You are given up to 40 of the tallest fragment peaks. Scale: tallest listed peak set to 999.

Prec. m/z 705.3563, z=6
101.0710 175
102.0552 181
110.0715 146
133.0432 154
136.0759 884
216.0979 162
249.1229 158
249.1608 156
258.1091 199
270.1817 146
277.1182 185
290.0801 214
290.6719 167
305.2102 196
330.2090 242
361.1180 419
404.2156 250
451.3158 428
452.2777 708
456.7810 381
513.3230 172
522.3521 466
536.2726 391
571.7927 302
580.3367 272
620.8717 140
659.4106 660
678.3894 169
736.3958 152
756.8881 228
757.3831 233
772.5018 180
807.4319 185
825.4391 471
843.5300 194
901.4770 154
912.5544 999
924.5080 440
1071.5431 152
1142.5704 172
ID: (itraq8)-FQSSAVM(ox)ALQEAC(cam)ESYLVGLFEDTNLC(cam)AIHAK(itraq8)
Assignment confidence: fairly high
Mods: an iTRAQ 8-plex tag on the N-terminus, oxidation on M7, carbamidomethylation on C13, carbamidomethylation on C27 and an iTRAQ 8-plex tag on K32 | Formula: C171[13C]14H292N46[15N]2O58S3 | Monoisotopic mass: 4226.0948 Da | Explained intensity: 68% | Backbone bonds with an ion: 11 of 31 | From protein: Histone H3 (H3f4, A6HEW6) | Position in protein: 85-116 | Neutral mass: 4226.094 Da | Stretches of unproven order: S3-A5, L9-C27
Fragment matches: Q immonium (101.0710), E immonium (102.0552), H immonium (110.0715), C(cam) immonium (133.0432), Y immonium (136.0759), internal QS (216.0979), internal FE-CO (249.1229), internal QE (258.1091), internal LVG (270.1817), internal FE (277.1182), internal C(cam)E (290.0801), cleaved tag (305.2102), y(3)++ (330.2090), internal EAC(cam) (361.1180), y(1) (451.3158), b(1) (452.2777), y(2) (522.3521), b(2) (580.3367), y(3) (659.4106), b(4)-H2O (736.3958), y(4) (772.5018), b(5)-H2O (807.4319), b(5) (825.4391), y(5) (843.5300), b(6) (924.5080), b(7) (1071.5431), b(8) (1142.5704)

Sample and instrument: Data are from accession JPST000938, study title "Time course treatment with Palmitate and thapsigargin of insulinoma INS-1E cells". The sample was taken from Rattus rattus. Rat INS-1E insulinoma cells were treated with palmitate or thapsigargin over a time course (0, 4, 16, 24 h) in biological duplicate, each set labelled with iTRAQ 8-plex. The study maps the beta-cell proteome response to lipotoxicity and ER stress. Sample details: material: INS-1E insulinoma cells; strain: INS-1E. Peptides were generated by digestion with trypsin. The instrument was LTQ Orbitrap Velos, and the fragmentation method was HCD.